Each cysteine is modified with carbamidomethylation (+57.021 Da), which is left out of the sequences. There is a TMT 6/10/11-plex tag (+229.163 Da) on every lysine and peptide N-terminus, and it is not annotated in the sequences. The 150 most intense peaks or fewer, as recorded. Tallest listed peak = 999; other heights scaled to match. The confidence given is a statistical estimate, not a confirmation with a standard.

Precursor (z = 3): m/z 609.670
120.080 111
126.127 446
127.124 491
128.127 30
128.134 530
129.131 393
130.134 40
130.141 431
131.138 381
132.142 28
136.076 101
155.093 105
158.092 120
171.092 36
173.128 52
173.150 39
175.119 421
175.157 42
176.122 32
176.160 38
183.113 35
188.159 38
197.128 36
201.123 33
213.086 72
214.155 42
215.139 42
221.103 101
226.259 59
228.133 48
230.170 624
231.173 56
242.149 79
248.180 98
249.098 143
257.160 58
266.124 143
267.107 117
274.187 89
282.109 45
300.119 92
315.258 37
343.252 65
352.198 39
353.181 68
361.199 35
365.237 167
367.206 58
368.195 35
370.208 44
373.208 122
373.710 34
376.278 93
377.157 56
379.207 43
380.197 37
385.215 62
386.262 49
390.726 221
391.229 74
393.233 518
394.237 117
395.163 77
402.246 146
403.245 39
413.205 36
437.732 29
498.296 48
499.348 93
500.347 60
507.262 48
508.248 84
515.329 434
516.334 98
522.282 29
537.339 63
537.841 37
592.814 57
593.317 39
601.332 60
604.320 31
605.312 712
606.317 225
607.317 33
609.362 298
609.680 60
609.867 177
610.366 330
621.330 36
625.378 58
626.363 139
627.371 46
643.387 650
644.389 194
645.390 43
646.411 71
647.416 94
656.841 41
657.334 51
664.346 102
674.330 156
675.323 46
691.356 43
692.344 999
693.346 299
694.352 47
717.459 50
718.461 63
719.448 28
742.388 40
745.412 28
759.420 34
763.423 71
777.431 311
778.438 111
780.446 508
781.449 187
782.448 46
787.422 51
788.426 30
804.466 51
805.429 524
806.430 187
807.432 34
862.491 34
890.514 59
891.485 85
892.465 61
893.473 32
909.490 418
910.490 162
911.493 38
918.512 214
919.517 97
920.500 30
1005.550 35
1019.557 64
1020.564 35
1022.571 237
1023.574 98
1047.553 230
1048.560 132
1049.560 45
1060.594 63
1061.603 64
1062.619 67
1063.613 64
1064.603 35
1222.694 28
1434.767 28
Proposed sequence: YPDSILEHQIQVR
Conf.: 99%
Modified residues: only the fixed ones
Monoisotopic mass: 1825.9889 Da
Share of listed intensity explained: 79%
Bonds covered: 11 of 12
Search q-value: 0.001
Source protein: DNA replication licensing factor MCM4 (MCM4, P33991)
Organism: Homo sapiens
Precursor neutral mass: 1825.988 Da
What each peak is:
126.127 → tag reporter
127.124 → tag reporter
128.127 → tag reporter
128.134 → tag reporter
129.131 → tag reporter
130.134 → tag reporter
130.141 → tag reporter
131.138 → tag reporter
132.142 → tag reporter isotope
136.076 → Y immonium
158.092 → y1-NH3
173.128 → SI-CO internal
175.119 → y1
176.122 → y1 isotope
183.113 → SI-H2O internal
201.123 → SI internal
213.086 → PD internal
214.155 → QI-CO internal
228.133 → QV internal
230.170 → intact tag
231.173 → intact tag isotope
242.149 → QI internal
249.098 → EH-H2O internal
257.160 → y2-NH3
266.124 → HQ internal
267.107 → EH internal
274.187 → y2
282.109 → PDS-H2O internal
300.119 → PDS internal
365.237 → a1
370.208 → QIQ internal
379.207 → HQI internal
385.215 → y3-NH3
390.726 → y6++
391.229 → y6++ isotope
393.233 → b1
394.237 → b1 isotope
402.246 → y3
403.245 → y3 isotope
413.205 → PDSI internal
508.248 → LEHQ internal
515.329 → y4
516.334 → y4 isotope
592.814 → b8++
593.317 → b8++ isotope
605.312 → b3
606.317 → b3 isotope
607.317 → b3 2nd isotope
626.363 → y5-NH3
627.371 → y5-NH3 isotope
643.387 → y5
644.389 → y5 isotope
645.390 → y5 2nd isotope
656.841 → b9++
664.346 → a4
674.330 → b4-H2O
692.344 → b4
693.346 → b4 isotope
694.352 → b4 2nd isotope
763.423 → y6-NH3
777.431 → a5
778.438 → a5 isotope
780.446 → y6
781.449 → y6 isotope
782.448 → y6 2nd isotope
787.422 → b5-H2O
788.426 → b5-H2O isotope
805.429 → b5
806.430 → b5 isotope
807.432 → b5 2nd isotope
890.514 → a6
891.485 → y7-H2O
892.465 → y7-NH3
893.473 → y7-NH3 isotope
909.490 → y7
910.490 → y7 isotope
911.493 → y7 2nd isotope
918.512 → b6
919.517 → b6 isotope
1005.550 → y8-NH3
1019.557 → a7
1020.564 → a7 isotope
1022.571 → y8
1023.574 → y8 isotope
1047.553 → b7
1048.560 → b7 isotope
1049.560 → b7 2nd isotope
1222.694 → y10
1434.767 → y12

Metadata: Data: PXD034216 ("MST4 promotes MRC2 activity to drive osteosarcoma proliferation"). The sample derives from Homo sapiens. The sample: strain: SaOS-2; material: osteosarcoma cells; tmt mix: MST4 overexpression and empty vector control, three replicates each. The peptides come from proteins digested with trypsin. The fragmentation method was HCD, and the measurements were made on Orbitrap Fusion.